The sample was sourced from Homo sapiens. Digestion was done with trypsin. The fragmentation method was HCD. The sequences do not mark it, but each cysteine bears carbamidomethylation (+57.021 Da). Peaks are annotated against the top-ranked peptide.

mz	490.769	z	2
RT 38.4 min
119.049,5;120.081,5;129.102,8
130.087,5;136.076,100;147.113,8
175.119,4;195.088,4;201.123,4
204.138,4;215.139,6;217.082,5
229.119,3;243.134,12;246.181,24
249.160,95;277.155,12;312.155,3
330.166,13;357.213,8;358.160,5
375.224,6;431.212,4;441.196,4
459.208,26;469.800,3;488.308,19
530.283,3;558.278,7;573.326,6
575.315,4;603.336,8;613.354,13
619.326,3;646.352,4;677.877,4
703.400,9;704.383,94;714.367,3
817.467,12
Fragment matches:
mz,ion
147.113,y1
246.181,y2
375.224,y3
488.308,y4
603.336,y5
704.383,y6
817.467,y7
277.155,b2
129.102,y1-H2O
130.087,y1-NH3
357.213,y3-H2O
249.160,a2
201.123,internal-N(+0.98)L-CO
215.139,internal-IT
217.082,internal-TN(+0.98)
229.119,internal-N(+0.98)L
243.134,internal-LE
312.155,internal-ITN(+0.98)-H2O
330.166,internal-ITN(+0.98)
358.160,internal-N(+0.98)LE
459.208,internal-TN(+0.98)LE
136.076,imm(Y)
Rank 1: YITN(+0.98)LEVK, 75% / YLTN(+0.98)LEVK, 20%
The sequence fits with Ile and with Leu.
Measured neutral mass: 979.523 Da